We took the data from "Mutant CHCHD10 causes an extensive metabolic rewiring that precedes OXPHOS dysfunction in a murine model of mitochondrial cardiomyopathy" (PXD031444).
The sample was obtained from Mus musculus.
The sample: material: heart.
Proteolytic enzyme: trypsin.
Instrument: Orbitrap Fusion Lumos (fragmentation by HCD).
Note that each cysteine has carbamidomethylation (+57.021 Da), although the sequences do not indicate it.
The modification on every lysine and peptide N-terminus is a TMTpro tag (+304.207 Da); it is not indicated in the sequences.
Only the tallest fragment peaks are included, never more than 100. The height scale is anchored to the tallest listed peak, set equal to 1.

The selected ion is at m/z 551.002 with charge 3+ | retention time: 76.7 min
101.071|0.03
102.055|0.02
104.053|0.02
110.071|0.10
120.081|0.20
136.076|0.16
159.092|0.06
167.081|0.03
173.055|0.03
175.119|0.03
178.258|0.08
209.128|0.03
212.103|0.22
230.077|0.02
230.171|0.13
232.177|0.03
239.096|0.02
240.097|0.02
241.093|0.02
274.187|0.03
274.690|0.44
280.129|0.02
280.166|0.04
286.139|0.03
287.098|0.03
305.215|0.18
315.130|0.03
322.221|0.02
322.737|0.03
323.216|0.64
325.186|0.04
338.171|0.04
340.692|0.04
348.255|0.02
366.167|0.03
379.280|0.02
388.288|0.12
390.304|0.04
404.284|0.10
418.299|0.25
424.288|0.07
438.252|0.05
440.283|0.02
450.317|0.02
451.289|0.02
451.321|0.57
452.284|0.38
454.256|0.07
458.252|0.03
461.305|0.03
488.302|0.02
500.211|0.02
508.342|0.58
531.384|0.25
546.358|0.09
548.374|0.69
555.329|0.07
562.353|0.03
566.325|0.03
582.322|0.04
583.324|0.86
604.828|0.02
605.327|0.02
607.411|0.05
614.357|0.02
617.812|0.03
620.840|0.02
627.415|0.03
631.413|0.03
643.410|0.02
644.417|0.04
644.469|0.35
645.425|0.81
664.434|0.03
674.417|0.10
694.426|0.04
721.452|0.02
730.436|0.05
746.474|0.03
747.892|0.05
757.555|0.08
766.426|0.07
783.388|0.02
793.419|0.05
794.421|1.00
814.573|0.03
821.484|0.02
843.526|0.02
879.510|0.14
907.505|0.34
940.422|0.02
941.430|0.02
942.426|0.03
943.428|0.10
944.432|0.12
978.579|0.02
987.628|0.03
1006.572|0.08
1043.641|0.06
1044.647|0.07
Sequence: FMPNLVPPK (0.99)
Bonds covered: 7 of 8; From protein: Troponin T, cardiac muscle (Tnnt2, P50752); Protein positions: 83-91; Measured neutral mass: 1649.984 Da; Peptide ends: one end was not made by the enzyme
Fragment assignments: 451.32: y1, 548.37: y2, 274.69: y2^2+, 645.43: y3, 323.22: y3^2+, 452.28: b1, 583.32: b2, 794.42: b4, 907.51: b5, 1006.57: b6, 627.42: y3-H2O, 424.29: a1, 555.33: a2, 766.43: a4, 879.51: a5, 978.58: a6, 212.10: internal-PN, 325.19: internal-PNL, 104.05: Imm-M, 120.08: Imm-F, 305.22: tag ion